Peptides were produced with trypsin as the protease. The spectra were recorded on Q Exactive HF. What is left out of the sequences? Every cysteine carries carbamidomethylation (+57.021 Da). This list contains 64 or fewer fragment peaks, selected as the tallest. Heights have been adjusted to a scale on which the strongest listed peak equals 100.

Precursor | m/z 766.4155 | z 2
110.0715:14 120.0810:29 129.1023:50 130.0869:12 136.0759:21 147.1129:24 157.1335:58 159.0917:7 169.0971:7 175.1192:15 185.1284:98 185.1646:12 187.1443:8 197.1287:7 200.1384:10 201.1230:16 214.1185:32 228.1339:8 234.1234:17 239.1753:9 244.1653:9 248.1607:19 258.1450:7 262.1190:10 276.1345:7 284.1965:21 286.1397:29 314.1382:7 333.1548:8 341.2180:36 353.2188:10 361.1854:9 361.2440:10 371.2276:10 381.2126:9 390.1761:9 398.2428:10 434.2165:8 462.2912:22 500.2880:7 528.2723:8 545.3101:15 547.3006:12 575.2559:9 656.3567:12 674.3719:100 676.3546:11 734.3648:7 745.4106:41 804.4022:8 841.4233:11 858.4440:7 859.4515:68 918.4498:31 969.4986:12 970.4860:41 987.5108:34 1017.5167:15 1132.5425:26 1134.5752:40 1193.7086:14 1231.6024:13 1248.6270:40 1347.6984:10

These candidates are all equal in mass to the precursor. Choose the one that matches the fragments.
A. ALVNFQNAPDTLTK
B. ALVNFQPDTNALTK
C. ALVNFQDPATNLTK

The answer is ALVNFQNAPDTLTK, option A.

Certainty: 90%
Peaks accounted for:
147.1129 y1
248.1607 y2
361.2440 y3
462.2912 y4
674.3719 y6
745.4106 y7
859.4515 y8
987.5108 y9
1134.5752 y10
1248.6270 y11
1347.6984 y12
185.1284 b2
284.1965 b3
398.2428 b4
545.3101 b5
858.4440 b8
129.1023 y1-H2O
130.0869 y1-NH3
656.3567 y6-H2O
969.4986 y9-H2O
970.4860 y9-NH3
1231.6024 y11-NH3
381.2126 b4-NH3
841.4233 b8-NH3
157.1335 a2
169.0971 int AP
214.1185 int VN
234.1234 int NF-CO
262.1190 int NF
276.1345 int FQ
361.1854 int VNF
390.1761 int NFQ
120.0810 imm. F